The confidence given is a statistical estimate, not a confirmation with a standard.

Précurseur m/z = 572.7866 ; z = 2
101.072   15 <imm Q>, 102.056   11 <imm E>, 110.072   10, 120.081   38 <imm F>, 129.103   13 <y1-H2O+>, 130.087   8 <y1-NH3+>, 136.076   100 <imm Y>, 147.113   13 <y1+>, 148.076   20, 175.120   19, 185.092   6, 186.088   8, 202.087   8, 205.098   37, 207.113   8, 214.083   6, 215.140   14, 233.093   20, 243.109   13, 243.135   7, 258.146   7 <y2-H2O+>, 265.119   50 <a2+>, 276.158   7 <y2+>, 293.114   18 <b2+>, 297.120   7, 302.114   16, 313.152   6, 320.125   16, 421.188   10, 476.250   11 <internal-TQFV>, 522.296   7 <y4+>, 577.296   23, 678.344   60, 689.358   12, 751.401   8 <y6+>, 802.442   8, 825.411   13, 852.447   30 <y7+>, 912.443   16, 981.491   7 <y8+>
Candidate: YETTQFVEK
Confidence in the match: secure, 99%
Matched intensity: 49%
Protein: Unconventional myosin-VI (MYO6, Q9UM54)
Residues: 588-596
Peptide ends: one end was not made by the enzyme
Order not shown by the fragments: T4-Q5, F6-V7

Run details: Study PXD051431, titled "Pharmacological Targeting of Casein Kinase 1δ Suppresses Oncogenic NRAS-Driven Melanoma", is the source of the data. The sample originates from Homo sapiens. Sample details: strain: SK-MEL-103; material: cells; treatment: bait: FLAG-S-NRAS Q61R; extract: tandem affinity purification (anti-FLAG then S-protein). The digest was prepared with trypsin. The fragmentation method was HCD, and the measurements were made on Q Exactive.